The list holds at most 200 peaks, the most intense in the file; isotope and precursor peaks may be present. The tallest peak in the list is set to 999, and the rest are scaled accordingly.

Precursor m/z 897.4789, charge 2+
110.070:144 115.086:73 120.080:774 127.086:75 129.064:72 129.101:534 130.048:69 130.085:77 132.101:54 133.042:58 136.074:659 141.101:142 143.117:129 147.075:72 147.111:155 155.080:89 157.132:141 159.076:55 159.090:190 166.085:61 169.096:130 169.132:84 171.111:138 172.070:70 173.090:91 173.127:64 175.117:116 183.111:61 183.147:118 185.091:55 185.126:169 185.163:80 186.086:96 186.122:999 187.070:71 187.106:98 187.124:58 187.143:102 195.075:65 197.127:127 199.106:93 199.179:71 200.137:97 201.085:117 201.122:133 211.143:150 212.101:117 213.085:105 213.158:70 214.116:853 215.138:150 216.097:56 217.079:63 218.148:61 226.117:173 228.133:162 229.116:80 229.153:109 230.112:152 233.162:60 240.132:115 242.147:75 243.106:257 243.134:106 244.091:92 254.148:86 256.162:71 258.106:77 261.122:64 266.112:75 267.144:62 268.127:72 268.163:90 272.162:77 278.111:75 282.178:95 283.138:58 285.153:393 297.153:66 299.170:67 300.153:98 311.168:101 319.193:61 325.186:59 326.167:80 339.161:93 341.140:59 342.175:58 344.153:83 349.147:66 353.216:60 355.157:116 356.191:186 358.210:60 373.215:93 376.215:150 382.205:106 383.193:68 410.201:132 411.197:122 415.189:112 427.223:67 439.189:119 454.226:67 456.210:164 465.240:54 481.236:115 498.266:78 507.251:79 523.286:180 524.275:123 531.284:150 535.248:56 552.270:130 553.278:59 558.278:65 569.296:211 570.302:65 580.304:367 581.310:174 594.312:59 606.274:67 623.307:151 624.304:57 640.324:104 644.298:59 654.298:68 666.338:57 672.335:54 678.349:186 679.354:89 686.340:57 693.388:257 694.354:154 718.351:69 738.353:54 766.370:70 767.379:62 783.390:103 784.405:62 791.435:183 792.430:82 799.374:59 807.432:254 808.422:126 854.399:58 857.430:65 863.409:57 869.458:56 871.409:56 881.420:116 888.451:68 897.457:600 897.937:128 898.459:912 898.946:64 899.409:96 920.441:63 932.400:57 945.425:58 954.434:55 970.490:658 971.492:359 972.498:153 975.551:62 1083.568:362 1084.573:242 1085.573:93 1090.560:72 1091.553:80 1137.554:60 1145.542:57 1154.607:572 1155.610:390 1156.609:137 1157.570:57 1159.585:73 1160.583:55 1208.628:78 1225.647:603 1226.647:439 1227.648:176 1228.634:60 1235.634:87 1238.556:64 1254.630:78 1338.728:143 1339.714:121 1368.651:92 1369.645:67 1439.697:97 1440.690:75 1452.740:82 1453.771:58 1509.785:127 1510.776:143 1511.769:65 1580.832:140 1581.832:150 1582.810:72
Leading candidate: NVAGNLAAIYNLGFGTAK (near certain)
Mods: none; Calculated monoisotopic mass: 1792.9472 Da; Termini: one end was not made by the enzyme; Stretches of unproven order: N1-V2
Assigned peaks: 147.111 is y(1); 218.148 is y(2); 319.193 is y(3); 376.215 is y(4); 523.286 is y(5); 580.304 is y(6); 693.388 is y(7); 807.432 is y(8); 970.490 is y(9); 1083.568 is y(10); 1154.607 is y(11); 1225.647 is y(12); 1338.728 is y(13); 1509.785 is y(15); 1580.832 is y(16); 214.116 is b(2); 285.153 is b(3); 342.175 is b(4); 456.210 is b(5); 569.296 is b(6); 129.101 is y(1)-H2O; 130.085 is y(1)-NH3; 200.137 is y(2)-H2O; 201.122 is y(2)-NH3; 358.210 is y(4)-H2O; 1208.628 is y(12)-NH3; 267.144 is b(3)-H2O; 268.127 is b(3)-NH3; 439.189 is b(5)-NH3; 552.270 is b(6)-NH3; 623.307 is b(7)-NH3; 694.354 is b(8)-NH3; 1254.630 is b(13)-NH3; 186.122 is a(2); 129.064 is internal-AG; 143.117 is internal-VA-CO; 155.080 is internal-TA-H2O; 157.132 is internal-LA-CO; 159.076 is internal-GT; 171.111 is internal-VA; 172.070 is internal-GN; 173.090 is internal-TA; 185.126 is internal-LA; 212.101 is internal-GTA-H2O; 228.133 is internal-NL; 230.112 is internal-GTA; 243.106 is internal-AGN; 256.162 is internal-LAA; 278.111 is internal-YN; 299.170 is internal-NLA; 356.191 is internal-AGNL; 120.080 is immonium F; 136.074 is immonium Y; 187.124 is a(2) M+1; 553.278 is b(6)-NH3 M+1; 570.302 is b(6) M+1; 581.310 is y(6) M+1; 971.492 is y(9) M+1; 972.498 is y(9) M+2; 1084.573 is y(10) M+1; 1085.573 is y(10) M+2; 1155.610 is y(11) M+1; 1156.609 is y(11) M+2; 1226.647 is y(12) M+1; 1227.648 is y(12) M+2; 1510.776 is y(15) M+1; 1511.769 is y(15) M+2; 1581.832 is y(16) M+1

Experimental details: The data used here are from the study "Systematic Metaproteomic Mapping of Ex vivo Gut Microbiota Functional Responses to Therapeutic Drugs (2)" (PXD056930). Experimental condition: organism: human gut metagenome; material: feces (ex vivo cultured gut microbiota). Enzyme used for proteolysis: trypsin. Fragmentation: HCD; instrument: Orbitrap Exploris 480.